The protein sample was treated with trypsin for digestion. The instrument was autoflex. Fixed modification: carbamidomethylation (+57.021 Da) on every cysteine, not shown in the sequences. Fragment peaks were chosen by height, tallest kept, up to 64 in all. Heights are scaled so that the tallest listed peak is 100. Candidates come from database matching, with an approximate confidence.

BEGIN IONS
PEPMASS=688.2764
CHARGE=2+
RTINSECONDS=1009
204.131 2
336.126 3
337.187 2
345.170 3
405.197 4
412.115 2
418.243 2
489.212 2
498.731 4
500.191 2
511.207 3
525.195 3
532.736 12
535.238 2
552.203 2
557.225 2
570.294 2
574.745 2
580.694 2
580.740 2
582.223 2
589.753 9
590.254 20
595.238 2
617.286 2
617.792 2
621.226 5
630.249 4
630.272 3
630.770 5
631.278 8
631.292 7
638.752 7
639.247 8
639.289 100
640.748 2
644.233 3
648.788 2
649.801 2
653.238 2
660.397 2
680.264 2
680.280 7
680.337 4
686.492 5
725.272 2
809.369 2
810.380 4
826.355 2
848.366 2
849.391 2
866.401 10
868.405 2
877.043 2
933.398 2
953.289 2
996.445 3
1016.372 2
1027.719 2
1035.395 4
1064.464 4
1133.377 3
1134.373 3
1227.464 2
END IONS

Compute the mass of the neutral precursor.
1374.538 Da, calculated as (m/z − 1.00728) × 2.

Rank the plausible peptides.
VNS(ph)EGEFDKDR (99%)

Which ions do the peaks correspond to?
418.243 [y3], 680.337 [y5], 809.369 [y6], 405.197 [y6^2], 866.401 [y7], 638.752 [y10^2], 849.391 [y7-NH3], 489.212 [y8-H2O^2], 1064.464 [y9-H3PO4], 532.736 [y9-H3PO4^2], 589.753 [y10-H3PO4^2], 639.289 [p-H3PO4^2]

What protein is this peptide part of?
Ubiquitin carboxyl-terminal hydrolase 33 (USP33, Q8TEY7), residues 375 to 385.